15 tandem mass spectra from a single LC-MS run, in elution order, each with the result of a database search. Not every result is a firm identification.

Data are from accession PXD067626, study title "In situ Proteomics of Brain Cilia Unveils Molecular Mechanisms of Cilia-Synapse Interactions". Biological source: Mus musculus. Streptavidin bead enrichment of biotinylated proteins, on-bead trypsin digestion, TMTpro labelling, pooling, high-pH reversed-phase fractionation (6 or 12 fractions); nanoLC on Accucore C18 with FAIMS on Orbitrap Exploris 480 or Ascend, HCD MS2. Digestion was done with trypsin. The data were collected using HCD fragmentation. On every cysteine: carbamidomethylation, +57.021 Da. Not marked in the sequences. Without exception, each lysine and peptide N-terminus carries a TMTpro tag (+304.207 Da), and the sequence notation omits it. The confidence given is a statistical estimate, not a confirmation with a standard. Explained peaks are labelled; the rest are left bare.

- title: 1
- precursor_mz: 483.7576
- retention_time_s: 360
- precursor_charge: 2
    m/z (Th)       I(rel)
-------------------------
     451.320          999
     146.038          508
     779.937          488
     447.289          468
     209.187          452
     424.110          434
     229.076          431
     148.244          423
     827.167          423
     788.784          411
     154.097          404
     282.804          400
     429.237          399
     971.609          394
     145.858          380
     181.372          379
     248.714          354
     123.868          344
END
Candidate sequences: no peptide assigned

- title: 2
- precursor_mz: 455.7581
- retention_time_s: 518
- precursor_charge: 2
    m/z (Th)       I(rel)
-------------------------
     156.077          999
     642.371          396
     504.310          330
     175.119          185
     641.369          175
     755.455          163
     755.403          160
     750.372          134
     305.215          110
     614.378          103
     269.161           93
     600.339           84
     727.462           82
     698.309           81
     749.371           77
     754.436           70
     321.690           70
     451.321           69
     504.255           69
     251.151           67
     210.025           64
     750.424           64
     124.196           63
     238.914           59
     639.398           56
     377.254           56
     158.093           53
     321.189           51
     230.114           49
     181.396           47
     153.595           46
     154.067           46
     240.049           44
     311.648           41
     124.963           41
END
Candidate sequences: no peptide assigned

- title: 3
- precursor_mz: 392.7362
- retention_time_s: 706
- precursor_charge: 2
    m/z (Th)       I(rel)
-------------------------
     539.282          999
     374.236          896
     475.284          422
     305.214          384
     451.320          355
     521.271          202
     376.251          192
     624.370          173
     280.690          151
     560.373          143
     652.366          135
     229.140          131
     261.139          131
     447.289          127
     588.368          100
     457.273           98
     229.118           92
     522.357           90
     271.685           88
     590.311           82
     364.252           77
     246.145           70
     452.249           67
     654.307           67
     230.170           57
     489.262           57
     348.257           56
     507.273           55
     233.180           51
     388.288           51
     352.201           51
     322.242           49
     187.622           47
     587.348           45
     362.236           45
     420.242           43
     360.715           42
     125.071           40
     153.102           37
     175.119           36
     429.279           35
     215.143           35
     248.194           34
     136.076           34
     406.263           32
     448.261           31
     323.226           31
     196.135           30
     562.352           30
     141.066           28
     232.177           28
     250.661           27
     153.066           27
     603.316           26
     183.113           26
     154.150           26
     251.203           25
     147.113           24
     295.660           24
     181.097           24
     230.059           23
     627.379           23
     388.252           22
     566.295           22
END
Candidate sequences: unknown

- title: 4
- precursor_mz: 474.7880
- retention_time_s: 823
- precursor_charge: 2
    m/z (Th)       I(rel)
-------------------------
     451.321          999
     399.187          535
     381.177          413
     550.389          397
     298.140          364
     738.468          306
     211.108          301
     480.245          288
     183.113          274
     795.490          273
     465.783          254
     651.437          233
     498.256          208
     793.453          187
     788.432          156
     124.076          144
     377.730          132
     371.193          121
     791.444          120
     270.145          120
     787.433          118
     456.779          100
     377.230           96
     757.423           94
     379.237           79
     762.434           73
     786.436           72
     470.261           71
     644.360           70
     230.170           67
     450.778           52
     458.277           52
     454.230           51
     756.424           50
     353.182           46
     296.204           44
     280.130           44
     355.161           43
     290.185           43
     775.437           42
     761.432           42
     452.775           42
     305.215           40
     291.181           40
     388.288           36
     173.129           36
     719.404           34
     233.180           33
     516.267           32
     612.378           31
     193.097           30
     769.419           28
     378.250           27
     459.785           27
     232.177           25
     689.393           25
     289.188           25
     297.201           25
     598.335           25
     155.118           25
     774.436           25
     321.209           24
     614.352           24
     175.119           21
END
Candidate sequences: no peptide assigned

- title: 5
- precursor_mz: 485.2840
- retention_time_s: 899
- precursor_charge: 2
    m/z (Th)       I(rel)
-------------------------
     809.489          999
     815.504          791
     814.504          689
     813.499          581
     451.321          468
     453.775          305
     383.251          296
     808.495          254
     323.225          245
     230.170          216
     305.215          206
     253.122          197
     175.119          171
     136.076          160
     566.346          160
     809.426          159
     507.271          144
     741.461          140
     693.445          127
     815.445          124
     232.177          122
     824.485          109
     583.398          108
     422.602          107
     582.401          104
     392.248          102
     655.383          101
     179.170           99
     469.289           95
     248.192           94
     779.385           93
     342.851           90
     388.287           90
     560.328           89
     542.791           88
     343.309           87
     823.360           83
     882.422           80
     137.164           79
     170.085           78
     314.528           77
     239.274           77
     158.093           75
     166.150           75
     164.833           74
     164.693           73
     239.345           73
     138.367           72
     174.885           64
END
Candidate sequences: no reliable match

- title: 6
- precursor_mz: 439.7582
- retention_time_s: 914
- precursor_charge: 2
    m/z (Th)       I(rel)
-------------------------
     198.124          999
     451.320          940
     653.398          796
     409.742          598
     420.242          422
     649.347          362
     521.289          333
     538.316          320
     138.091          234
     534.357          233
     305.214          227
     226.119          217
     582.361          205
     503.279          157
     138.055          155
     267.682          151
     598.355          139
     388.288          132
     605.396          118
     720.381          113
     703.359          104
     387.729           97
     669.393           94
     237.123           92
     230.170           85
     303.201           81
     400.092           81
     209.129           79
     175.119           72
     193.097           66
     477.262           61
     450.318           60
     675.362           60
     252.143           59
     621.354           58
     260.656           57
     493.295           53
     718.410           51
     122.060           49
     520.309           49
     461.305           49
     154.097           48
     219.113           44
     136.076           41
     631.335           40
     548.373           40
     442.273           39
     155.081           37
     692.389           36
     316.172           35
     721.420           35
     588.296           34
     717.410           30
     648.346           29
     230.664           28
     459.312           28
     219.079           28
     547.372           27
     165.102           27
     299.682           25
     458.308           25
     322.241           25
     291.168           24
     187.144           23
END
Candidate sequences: no reliable match

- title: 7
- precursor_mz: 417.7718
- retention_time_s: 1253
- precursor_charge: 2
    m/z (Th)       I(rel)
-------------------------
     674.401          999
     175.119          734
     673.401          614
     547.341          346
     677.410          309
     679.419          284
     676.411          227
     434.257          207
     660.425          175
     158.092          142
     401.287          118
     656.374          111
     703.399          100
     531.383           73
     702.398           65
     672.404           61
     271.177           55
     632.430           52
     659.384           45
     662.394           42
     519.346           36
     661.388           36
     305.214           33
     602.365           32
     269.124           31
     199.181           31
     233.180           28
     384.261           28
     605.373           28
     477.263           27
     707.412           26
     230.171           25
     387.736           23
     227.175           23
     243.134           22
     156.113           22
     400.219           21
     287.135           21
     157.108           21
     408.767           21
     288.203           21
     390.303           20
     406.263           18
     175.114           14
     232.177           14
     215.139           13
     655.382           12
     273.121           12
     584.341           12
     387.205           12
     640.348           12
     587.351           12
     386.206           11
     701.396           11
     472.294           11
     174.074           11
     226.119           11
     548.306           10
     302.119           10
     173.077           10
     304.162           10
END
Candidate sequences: not identified

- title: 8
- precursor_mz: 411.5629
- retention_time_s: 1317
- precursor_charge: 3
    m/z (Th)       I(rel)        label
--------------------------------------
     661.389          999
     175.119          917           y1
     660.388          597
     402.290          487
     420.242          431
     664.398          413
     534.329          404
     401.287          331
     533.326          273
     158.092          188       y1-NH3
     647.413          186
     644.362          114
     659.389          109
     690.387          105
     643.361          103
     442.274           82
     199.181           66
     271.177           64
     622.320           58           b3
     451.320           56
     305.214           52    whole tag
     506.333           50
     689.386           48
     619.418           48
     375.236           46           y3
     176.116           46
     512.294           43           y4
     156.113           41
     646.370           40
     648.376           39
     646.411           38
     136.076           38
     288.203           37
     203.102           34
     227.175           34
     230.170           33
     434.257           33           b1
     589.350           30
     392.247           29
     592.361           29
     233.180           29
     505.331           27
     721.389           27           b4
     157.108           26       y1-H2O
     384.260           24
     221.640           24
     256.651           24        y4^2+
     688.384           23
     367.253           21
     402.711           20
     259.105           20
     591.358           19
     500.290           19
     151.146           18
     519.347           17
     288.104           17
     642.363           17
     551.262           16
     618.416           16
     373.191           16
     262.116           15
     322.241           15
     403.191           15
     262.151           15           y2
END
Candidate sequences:
#1 EMGVHISR (moderate)

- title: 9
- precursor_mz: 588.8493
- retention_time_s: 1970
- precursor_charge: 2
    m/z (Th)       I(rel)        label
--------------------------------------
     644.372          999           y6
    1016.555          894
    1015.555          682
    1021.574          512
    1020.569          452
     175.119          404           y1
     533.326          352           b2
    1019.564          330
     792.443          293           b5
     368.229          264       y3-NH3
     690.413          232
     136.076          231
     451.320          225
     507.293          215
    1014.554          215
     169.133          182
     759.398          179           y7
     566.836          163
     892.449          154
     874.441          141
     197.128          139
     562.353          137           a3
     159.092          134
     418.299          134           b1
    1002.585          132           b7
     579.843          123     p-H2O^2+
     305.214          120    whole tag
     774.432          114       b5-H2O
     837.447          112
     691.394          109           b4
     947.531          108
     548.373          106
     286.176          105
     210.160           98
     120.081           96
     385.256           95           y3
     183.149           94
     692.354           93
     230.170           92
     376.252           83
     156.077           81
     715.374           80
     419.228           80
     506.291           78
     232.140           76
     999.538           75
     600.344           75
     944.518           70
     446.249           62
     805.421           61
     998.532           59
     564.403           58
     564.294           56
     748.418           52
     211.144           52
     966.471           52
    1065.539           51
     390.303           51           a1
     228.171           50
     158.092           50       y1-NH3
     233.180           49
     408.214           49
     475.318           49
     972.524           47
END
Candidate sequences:
#1 LDGTTPIR (weak)

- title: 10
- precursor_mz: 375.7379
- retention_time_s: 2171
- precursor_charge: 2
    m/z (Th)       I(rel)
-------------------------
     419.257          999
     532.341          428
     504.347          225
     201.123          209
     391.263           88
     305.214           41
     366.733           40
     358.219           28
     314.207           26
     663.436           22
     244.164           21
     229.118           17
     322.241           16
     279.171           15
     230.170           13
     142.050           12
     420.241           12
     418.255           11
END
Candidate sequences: none found

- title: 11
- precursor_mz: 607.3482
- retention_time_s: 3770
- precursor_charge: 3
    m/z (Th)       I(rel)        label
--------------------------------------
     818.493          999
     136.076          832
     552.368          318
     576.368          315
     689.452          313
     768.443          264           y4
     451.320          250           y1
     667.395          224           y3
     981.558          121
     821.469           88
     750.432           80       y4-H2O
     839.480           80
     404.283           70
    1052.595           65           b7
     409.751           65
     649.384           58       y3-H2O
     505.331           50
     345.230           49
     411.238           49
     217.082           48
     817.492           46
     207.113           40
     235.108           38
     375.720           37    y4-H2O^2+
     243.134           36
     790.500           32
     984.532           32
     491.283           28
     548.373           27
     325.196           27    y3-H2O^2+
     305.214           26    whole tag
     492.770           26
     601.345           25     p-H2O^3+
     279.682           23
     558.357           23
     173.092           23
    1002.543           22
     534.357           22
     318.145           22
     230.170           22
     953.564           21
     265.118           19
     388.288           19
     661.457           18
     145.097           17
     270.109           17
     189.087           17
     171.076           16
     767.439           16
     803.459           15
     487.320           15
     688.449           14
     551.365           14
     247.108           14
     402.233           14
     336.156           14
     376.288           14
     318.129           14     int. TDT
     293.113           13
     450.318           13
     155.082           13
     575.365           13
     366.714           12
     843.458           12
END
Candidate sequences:
#1 FLASLTDTSEK (moderate)

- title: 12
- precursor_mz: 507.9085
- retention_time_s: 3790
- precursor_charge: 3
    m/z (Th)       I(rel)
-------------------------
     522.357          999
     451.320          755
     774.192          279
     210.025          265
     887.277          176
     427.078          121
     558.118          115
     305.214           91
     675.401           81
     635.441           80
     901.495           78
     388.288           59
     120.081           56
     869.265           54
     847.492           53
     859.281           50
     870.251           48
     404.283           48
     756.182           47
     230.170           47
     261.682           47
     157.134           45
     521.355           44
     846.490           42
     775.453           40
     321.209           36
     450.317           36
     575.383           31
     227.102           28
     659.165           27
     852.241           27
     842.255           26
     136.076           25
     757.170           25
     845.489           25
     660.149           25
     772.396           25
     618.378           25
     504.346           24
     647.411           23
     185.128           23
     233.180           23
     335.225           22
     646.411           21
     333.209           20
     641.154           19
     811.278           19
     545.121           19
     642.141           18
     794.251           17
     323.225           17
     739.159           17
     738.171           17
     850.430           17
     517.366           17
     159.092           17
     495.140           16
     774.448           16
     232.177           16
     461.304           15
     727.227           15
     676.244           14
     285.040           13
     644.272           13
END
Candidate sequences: unidentified

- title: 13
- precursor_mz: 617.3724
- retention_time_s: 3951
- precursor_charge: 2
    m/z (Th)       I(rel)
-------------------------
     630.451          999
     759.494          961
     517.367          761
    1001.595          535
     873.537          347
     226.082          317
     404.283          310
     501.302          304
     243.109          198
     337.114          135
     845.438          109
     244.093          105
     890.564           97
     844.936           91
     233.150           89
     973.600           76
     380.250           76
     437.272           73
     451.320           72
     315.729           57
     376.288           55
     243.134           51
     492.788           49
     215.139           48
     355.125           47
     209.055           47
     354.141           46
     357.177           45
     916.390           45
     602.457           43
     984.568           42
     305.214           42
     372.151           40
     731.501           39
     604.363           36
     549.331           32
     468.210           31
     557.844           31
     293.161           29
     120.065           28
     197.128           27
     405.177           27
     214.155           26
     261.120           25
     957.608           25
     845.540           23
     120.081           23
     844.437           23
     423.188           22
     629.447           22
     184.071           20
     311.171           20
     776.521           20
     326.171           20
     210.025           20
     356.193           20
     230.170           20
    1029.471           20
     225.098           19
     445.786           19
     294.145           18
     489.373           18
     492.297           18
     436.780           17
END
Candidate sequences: none found

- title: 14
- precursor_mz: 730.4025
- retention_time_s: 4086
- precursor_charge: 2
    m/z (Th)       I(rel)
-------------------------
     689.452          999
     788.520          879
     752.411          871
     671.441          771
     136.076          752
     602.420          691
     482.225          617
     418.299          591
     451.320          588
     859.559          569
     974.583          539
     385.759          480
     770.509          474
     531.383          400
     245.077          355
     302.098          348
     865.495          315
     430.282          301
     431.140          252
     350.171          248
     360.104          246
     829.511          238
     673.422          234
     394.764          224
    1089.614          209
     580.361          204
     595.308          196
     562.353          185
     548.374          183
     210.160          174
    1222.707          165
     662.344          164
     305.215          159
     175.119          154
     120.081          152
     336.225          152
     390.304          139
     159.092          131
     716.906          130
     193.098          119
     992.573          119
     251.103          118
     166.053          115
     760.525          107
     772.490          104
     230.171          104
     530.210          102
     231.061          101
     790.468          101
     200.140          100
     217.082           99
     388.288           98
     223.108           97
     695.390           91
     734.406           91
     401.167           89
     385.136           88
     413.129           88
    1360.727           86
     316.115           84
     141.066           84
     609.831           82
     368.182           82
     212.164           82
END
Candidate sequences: no peptide assigned

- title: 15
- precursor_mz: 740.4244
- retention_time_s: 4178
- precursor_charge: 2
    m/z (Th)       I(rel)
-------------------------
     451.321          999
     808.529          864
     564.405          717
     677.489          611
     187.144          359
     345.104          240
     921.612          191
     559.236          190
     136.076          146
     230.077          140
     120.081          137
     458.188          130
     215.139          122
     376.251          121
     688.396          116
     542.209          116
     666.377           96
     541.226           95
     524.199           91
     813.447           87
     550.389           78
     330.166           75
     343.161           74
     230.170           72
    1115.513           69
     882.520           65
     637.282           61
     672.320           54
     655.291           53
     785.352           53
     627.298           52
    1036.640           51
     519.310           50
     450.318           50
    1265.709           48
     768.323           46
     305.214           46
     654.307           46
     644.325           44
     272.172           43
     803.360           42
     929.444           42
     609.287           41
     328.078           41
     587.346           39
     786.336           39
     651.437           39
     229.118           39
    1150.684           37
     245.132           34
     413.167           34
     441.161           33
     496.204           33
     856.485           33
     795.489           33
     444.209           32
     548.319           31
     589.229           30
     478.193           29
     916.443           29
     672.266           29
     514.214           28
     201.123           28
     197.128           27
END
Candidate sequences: unknown